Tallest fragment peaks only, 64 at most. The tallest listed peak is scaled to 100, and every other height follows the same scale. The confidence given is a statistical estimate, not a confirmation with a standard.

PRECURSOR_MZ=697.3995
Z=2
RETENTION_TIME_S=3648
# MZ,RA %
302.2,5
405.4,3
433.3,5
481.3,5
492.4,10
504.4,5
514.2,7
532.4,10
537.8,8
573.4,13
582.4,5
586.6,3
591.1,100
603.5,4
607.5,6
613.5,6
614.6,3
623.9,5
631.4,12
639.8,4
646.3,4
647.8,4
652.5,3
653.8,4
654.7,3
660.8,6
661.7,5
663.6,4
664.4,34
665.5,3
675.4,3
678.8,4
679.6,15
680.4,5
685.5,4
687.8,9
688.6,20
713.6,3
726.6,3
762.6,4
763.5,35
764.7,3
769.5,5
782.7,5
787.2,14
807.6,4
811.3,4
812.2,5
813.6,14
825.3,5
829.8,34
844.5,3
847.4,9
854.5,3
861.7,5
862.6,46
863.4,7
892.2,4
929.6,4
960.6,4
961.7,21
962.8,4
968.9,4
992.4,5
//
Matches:
1. FTALVVVGDK(+8)NGR(+10) - 99%
Mods: a heavy SILAC label on K10 and a heavy SILAC label on R13
Elemental formula: C49[13C]12H102N12[15N]6O18
Theoretical neutral mass: 1392.7844 Da
Intensity explained: 44%
Bonds covered: 8 of 12
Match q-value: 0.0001
From protein: Small ribosomal subunit protein uS5 (rpsE, A6QJ75)
Location: 33-45
Organism: Staphylococcus aureus
Neutral mass: 1392.784 Da
Residues the ladder does not order: F1-T2, K10-R13
Fragment ions: y(4) 492.4, y(5) 607.5, y(6) 664.4, y(7) 763.5, y(8) 862.6, y(9) 961.7, y(10)++ 537.8, y(11)++ 573.4, b(4) 433.3, b(5) 532.4, b(6) 631.4, b(3)-H2O 302.2, b(6)-H2O 613.5, b(8)-H2O 769.5, a(4) 405.4, a(5) 504.4, a(6) 603.5, precursor-H2O++ 688.6, y(6) iso1 665.5, y(7) iso1 764.7, y(8) iso1 863.4, y(9) iso1 962.8

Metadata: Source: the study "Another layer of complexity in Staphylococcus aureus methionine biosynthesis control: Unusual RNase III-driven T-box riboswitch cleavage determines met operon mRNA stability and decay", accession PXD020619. The sample material stems from Staphylococcus aureus subsp. aureus str. Newman. Digestion was done with trypsin. The fragmentation method was CID. Fragments were measured at unit resolution, so match them within 0.5 m/z.